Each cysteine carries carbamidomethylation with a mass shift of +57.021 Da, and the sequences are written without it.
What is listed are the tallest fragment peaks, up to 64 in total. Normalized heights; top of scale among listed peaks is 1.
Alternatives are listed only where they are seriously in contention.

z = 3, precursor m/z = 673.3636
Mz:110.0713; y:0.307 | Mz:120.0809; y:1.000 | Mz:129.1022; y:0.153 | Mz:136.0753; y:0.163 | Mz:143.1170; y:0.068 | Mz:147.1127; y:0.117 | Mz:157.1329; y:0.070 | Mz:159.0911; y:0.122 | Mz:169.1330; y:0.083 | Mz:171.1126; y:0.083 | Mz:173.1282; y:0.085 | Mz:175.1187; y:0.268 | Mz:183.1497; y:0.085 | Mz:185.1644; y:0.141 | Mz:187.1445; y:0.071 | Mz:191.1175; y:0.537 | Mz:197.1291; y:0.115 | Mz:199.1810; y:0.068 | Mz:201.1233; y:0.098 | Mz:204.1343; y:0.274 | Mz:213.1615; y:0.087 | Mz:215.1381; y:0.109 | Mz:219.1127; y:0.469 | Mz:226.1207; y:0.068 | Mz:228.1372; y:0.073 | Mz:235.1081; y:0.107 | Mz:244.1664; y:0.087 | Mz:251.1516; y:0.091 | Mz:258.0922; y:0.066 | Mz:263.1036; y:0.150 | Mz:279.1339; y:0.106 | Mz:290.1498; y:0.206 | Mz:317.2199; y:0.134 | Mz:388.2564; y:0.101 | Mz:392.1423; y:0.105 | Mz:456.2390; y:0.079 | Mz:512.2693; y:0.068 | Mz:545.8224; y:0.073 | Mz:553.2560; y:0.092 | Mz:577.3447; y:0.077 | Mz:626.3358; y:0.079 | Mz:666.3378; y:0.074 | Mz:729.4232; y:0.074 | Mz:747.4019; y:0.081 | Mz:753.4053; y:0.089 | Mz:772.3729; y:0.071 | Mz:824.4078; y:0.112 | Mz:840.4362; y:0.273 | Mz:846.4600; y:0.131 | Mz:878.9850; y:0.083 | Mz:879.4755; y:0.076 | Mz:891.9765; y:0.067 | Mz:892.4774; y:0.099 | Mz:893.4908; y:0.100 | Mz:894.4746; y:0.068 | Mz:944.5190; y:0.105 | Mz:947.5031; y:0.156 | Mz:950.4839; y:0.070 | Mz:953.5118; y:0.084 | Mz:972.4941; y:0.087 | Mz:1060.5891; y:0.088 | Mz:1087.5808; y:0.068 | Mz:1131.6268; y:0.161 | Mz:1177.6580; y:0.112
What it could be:
  FAAVGFHR(+0.98)ALTSELEALGK, medium, 80%
  FAAVGFHRALTSELEALGK with an M+1 precursor, very low, 5%
Annotated peaks under the best match:
Mz:110.0713; y:0.307; label:imm. H | Mz:120.0809; y:1.000; label:imm. F | Mz:129.1022; y:0.153; label:y1-H2O+ | Mz:136.0753; y:0.163; label:none | Mz:143.1170; y:0.068; label:int(AV-CO) | Mz:147.1127; y:0.117; label:y1+ | Mz:157.1329; y:0.070; label:none | Mz:159.0911; y:0.122; label:none | Mz:169.1330; y:0.083; label:none | Mz:171.1126; y:0.083; label:int(AV) | Mz:173.1282; y:0.085; label:none | Mz:175.1187; y:0.268; label:none | Mz:183.1497; y:0.085; label:none | Mz:185.1644; y:0.141; label:none | Mz:187.1445; y:0.071; label:int(LT-CO) | Mz:191.1175; y:0.537; label:a2+ | Mz:197.1291; y:0.115; label:int(LT-H2O) | Mz:199.1810; y:0.068; label:none | Mz:201.1233; y:0.098; label:none | Mz:204.1343; y:0.274; label:y2+ | Mz:213.1615; y:0.087; label:none | Mz:215.1381; y:0.109; label:int(LT) | Mz:219.1127; y:0.469; label:b2+ | Mz:226.1207; y:0.068; label:none | Mz:228.1372; y:0.073; label:none | Mz:235.1081; y:0.107; label:none | Mz:244.1664; y:0.087; label:none | Mz:251.1516; y:0.091; label:none | Mz:258.0922; y:0.066; label:none | Mz:263.1036; y:0.150; label:none | Mz:279.1339; y:0.106; label:none | Mz:290.1498; y:0.206; label:b3+ | Mz:317.2199; y:0.134; label:y3+ | Mz:388.2564; y:0.101; label:y4+ | Mz:392.1423; y:0.105; label:none | Mz:456.2390; y:0.079; label:none | Mz:512.2693; y:0.068; label:none | Mz:545.8224; y:0.073; label:none | Mz:553.2560; y:0.092; label:none | Mz:577.3447; y:0.077; label:none | Mz:626.3358; y:0.079; label:none | Mz:666.3378; y:0.074; label:none | Mz:729.4232; y:0.074; label:none | Mz:747.4019; y:0.081; label:none | Mz:753.4053; y:0.089; label:none | Mz:772.3729; y:0.071; label:none | Mz:824.4078; y:0.112; label:none | Mz:840.4362; y:0.273; label:none | Mz:846.4600; y:0.131; label:y8+ | Mz:878.9850; y:0.083; label:none | Mz:879.4755; y:0.076; label:none | Mz:891.9765; y:0.067; label:y17-NH3++ | Mz:892.4774; y:0.099; label:y17-NH3++ M+1 | Mz:893.4908; y:0.100; label:none | Mz:894.4746; y:0.068; label:none | Mz:944.5190; y:0.105; label:none | Mz:947.5031; y:0.156; label:y9+ | Mz:950.4839; y:0.070; label:none | Mz:953.5118; y:0.084; label:none | Mz:972.4941; y:0.087; label:none | Mz:1060.5891; y:0.088; label:y10+ | Mz:1087.5808; y:0.068; label:none | Mz:1131.6268; y:0.161; label:y11+ | Mz:1177.6580; y:0.112; label:none

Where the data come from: Material from Bos taurus was analysed. Sample conditions: strain: Holstein; material: rumen epithelium. The digest was prepared with trypsin. The instrument was Q Exactive HF, and the fragmentation method was HCD.